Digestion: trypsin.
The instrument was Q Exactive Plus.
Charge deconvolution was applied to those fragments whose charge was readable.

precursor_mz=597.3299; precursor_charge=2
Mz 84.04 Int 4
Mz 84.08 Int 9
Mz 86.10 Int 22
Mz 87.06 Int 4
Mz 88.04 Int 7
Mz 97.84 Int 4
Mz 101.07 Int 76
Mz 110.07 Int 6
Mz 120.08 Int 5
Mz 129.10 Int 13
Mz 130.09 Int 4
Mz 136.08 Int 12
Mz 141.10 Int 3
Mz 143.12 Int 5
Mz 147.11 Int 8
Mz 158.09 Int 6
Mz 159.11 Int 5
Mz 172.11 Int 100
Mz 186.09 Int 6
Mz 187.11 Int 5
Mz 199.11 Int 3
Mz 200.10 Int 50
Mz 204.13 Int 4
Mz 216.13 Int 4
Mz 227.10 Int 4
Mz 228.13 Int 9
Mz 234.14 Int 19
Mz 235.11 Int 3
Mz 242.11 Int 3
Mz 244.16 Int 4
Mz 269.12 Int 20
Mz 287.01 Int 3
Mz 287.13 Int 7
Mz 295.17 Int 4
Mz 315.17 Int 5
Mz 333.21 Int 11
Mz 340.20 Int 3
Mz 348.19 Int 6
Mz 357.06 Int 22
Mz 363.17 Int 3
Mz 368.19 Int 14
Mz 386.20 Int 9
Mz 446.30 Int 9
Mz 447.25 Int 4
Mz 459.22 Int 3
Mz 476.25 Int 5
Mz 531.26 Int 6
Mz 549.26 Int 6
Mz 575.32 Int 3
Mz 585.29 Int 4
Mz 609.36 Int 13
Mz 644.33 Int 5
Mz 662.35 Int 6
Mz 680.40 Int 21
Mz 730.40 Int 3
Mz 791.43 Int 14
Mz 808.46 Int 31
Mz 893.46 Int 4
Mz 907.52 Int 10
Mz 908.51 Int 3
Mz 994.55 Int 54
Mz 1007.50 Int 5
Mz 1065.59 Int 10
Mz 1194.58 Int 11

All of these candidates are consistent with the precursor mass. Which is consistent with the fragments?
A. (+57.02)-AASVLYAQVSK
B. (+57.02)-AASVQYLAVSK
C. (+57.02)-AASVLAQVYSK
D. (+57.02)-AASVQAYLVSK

(+57.02)-AASVQAYLVSK, option D.

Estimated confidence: probable
Fragment assignments: a2 (172.11), a1 (101.07), y9 (994.55), b2 (200.10), y7 (808.46), immonium L/I (86.10), y6 (680.40), b3-H2O (269.12), y2 (234.14), y7-NH3 (791.43), b4-H2O (368.19), y1-H2O (129.10), y5 (609.36), immonium Y (136.08), y3 (333.21), y10 (1065.59), y8 (907.52), int(VQ) (228.13), y4 (446.30), b4 (386.20), immonium K-NH3 (84.08), y1 (147.11), b3 (287.13), int(AYL) (348.19), int(SV) (187.11), int(SVQ) (315.17), int(SV-CO) (159.11), int(QAYL) (476.25), b6 (585.29), immonium Q-NH3 (84.04), y2-H2O (216.13), y1-NH3 (130.09), int(QAY) (363.17), int(AY) (235.11)